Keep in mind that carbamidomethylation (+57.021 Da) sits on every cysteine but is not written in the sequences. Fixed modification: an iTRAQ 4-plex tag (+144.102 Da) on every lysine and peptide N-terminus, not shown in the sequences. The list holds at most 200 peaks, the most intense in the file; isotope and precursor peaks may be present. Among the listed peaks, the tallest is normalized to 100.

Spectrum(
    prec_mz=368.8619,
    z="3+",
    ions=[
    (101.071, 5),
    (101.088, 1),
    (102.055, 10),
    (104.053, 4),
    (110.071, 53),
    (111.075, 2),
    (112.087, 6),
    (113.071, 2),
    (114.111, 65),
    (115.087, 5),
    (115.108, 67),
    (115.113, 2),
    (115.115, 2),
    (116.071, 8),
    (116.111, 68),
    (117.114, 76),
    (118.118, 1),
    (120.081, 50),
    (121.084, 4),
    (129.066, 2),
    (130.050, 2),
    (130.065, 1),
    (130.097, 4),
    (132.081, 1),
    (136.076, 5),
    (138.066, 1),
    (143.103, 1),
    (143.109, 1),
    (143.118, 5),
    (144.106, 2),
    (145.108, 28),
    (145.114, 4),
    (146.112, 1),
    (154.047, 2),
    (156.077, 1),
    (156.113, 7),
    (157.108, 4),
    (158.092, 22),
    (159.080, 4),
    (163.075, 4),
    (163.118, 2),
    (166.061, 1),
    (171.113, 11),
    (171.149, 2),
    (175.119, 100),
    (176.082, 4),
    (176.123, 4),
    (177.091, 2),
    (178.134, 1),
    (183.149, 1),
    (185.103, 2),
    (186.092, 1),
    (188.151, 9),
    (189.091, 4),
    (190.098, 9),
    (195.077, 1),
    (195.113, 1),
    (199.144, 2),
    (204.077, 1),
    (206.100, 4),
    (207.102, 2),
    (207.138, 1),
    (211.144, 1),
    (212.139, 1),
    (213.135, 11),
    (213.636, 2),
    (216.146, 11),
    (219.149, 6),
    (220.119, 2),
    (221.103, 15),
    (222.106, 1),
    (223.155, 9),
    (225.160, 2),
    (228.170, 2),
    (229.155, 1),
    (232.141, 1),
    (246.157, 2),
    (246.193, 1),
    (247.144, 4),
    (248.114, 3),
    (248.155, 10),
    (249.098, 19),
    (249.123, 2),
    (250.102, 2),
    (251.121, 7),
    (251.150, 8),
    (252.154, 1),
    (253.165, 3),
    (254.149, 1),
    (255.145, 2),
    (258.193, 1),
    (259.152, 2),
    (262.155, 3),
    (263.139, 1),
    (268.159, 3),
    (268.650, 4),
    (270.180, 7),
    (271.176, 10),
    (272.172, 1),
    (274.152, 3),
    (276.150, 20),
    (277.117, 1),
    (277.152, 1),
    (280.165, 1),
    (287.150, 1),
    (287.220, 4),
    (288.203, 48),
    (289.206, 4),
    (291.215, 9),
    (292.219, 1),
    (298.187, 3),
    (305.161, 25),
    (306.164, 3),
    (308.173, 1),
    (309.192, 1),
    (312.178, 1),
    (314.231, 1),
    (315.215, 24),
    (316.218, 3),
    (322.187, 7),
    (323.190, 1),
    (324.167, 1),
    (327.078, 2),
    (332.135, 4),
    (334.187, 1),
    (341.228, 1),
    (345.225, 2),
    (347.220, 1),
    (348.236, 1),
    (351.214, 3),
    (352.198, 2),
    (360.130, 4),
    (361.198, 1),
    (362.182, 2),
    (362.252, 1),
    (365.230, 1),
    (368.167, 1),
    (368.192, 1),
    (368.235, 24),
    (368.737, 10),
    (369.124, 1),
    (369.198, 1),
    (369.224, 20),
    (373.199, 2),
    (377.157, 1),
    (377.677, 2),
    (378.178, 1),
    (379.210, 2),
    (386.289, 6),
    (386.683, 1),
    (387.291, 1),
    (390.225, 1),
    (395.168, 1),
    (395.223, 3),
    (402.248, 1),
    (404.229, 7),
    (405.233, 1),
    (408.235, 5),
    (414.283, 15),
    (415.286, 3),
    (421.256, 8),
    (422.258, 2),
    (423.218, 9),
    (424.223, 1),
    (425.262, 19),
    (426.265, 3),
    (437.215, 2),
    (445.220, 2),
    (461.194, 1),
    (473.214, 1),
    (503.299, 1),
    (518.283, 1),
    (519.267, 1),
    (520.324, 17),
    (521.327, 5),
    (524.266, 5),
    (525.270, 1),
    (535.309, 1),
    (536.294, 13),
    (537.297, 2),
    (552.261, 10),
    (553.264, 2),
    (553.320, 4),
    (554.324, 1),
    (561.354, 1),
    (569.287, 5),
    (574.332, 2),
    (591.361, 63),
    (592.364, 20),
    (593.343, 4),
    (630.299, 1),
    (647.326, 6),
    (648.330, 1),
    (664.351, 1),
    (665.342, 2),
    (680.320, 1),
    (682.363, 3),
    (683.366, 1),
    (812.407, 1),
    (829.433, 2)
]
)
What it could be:
  MFEQHLR, 0.99
Mods: only the fixed ones
Theoretical neutral mass: 1103.5668 Da
Error: -2.6 ppm
Share of listed intensity explained: 57%
From protein: Spermatogenesis associated 31 subfamily D, member 1D (Spata31d1d, E9Q5W2)
Residues: 573-579
Order taken from the database: none
Peak labels: 175.119 [y1], 288.203 [y2], 425.262 [y3], 213.135 [y3++], 553.320 [y4], 682.363 [y5], 829.433 [y6], 276.150 [b1], 423.218 [b2], 552.261 [b3], 680.320 [b4], 157.108 [y1-H2O], 158.092 [y1-NH3], 271.176 [y2-NH3], 408.235 [y3-NH3], 535.309 [y4-H2O], 536.294 [y4-NH3], 268.650 [y4-NH3++], 664.351 [y5-H2O], 665.342 [y5-NH3], 812.407 [y6-NH3], 248.155 [a1], 395.223 [a2], 524.266 [a3], 223.155 [int(HL-CO)], 249.123 [int(FE-CO)], 251.150 [int(HL)], 277.117 [int(FE)], 377.157 [int(EQH-H2O)], 379.210 [int(QHL)], 395.168 [int(EQH)], 101.071 [imm Q], 102.055 [imm E], 104.053 [imm M], 110.071 [imm H], 112.087 [imm R-NH3], 120.081 [imm F], 145.108 [intact tag], 114.111 [tag reporter], 115.108 [tag reporter], 115.113 [tag reporter], 115.115 [tag reporter], 116.111 [tag reporter], 117.114 [tag reporter], 111.075 [imm H M+1], 118.118 [tag reporter M+1], 121.084 [imm F M+1], 146.112 [intact tag M+1], 176.123 [y1 M+1], 213.636 [y3++ M+1], 252.154 [int(HL) M+1], 277.152 [b1 M+1], 289.206 [y2 M+1], 424.223 [b2 M+1], 426.265 [y3 M+1], 525.270 [a3 M+1], 537.297 [y4-NH3 M+1], 553.264 [b3 M+1], 554.324 [y4 M+1], 683.366 [y5 M+1]

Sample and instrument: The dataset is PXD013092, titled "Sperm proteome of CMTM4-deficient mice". The sample under study is from Mus musculus. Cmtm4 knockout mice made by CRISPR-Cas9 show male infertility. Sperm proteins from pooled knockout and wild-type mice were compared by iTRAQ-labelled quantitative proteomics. Recorded for this sample: material: sperm; itraq mix: Cmtm4 knockout and wild type. The protease here was trypsin. Recorded on Q Exactive.